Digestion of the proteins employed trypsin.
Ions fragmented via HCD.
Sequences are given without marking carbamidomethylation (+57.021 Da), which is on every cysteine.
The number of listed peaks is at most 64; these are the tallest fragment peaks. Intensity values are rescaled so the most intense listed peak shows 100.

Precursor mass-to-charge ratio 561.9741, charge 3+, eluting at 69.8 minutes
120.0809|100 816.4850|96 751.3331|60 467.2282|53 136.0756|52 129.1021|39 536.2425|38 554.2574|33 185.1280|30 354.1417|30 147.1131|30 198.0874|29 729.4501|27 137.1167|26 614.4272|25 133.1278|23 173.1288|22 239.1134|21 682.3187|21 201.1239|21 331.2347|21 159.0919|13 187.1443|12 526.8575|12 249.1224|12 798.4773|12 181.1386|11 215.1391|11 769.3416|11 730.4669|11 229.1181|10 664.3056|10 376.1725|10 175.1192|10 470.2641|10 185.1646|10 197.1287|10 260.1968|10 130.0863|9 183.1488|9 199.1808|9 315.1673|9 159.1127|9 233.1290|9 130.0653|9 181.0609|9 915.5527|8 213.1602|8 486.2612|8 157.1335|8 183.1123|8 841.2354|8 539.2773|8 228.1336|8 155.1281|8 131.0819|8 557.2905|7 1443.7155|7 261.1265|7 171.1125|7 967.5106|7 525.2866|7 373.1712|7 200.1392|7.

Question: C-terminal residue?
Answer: Lysine, written K.

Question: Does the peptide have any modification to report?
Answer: Yes. To report: deamidation on N10.

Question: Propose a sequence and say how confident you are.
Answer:
1) HTDISQSVSN[+0.9840]GLIAIK | high

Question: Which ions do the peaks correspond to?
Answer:
m/z 129.1021: y1-H2O
m/z 130.0863: y1-NH3
m/z 147.1131: y1
m/z 157.1335: int. IA-CO
m/z 171.1125: int. GL
m/z 173.1288: int. IS-CO
m/z 183.1123: int. IS-H2O
m/z 185.1280: int. IA
m/z 201.1239: int. IS
m/z 229.1181: int. DI
m/z 239.1134: b2
m/z 260.1968: y2
m/z 315.1673: int. QSV
m/z 331.2347: y3
m/z 354.1417: b3
m/z 373.1712: int. SN[+0.9840]GL
m/z 376.1725: b7-H2O 2+
m/z 467.2282: b4
m/z 536.2425: b5-H2O
m/z 554.2574: b5
m/z 614.4272: y6
m/z 664.3056: b6-H2O
m/z 682.3187: b6
m/z 729.4501: y7
m/z 751.3331: b7-H2O
m/z 769.3416: b7
m/z 798.4773: y8-H2O
m/z 816.4850: y8
m/z 915.5527: y9